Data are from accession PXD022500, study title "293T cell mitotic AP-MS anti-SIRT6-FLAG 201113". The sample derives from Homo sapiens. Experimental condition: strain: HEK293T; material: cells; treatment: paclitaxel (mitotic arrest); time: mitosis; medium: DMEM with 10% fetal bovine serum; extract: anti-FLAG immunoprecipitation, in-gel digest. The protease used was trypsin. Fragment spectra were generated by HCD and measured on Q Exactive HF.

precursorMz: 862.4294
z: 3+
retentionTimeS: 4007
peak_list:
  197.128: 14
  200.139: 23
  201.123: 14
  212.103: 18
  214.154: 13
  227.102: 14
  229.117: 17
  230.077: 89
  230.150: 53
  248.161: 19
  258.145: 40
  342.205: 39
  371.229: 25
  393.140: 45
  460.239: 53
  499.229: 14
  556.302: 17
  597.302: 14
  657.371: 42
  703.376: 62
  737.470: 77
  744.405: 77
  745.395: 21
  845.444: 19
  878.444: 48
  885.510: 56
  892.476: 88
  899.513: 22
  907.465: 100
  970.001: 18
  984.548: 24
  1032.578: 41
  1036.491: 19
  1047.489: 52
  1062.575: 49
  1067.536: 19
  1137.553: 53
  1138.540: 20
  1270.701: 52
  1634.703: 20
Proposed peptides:
1. (cam)-TVLANFLTESSDITEYSPTQGVR, probability 0.30
What each peak is:
- a2, 230.150
- b2, 258.145
- b3, 371.229
- b5, 556.302
- y6, 657.371
- b6, 703.376
- y7, 744.405
- b8-H2O, 899.513
- y8, 907.465
- y9, 1036.491
- y10, 1137.553